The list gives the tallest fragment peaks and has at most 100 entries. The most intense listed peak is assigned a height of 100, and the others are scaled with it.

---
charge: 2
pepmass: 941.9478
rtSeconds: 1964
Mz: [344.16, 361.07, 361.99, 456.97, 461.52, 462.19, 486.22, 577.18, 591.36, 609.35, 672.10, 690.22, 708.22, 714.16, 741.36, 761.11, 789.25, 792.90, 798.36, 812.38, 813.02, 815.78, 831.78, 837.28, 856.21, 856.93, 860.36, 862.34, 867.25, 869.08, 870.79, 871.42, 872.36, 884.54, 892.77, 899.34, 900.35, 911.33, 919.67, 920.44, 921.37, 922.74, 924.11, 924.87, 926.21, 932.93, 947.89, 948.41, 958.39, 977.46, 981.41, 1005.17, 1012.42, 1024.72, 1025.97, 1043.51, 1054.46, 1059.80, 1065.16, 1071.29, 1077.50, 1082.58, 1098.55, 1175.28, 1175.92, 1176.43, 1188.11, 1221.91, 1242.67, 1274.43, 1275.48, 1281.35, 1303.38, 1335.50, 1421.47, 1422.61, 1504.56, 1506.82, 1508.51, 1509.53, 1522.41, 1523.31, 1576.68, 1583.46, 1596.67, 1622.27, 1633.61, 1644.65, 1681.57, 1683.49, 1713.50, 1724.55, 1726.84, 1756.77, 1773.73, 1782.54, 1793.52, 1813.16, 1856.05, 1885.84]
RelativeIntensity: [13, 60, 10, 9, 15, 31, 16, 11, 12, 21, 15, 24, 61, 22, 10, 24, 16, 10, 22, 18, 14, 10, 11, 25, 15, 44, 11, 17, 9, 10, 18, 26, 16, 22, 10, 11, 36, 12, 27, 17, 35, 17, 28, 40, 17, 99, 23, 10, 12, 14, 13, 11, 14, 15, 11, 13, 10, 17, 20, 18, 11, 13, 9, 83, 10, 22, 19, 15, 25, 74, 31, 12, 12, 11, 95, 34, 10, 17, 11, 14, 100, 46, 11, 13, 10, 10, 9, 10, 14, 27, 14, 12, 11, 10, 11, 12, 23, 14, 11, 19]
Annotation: y(3) 361.07, y(3) 13C 361.99, y(4) 462.19, y(5) or b(6)-NH3 609.35, y(6)-H2O 690.22, y(6) 708.22, b(7) 741.36, b(8) 812.38, y(7) 871.42, y(7) 13C 872.36, parent-H2O^2 932.93, b(10) 1012.42, y(9) 1071.29, b(11) 1175.28, b(12) 1274.43, b(12) 13C 1275.48, b(13) 1421.47, b(13) 13C 1422.61, b(14)-H2O 1504.56, y(14)-H2O 1508.51, y(14)-NH3 1509.53, b(14) 1522.41, b(14) 13C 1523.31
Likeliest peptide: VEKPTADAEAYVFTPNM, high
Modified residues: none
Formula: C84H127N19O28S
Intensity explained: 42%
Cleavages seen: 7 of 16
Source protein: Complement C1s subcomponent (C1S, P09871)
Position in protein: 600-616
Species: Homo sapiens
Observed mass: 1881.881 Da
Cleavage: one end was not made by the enzyme

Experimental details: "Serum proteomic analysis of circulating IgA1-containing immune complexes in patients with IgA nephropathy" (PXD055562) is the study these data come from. This sample is of Homo sapiens origin. The peptides come from proteins digested with trypsin. Instrument = LTQ Orbitrap Velos. Fragments were measured at unit resolution, so match them within 0.5 m/z.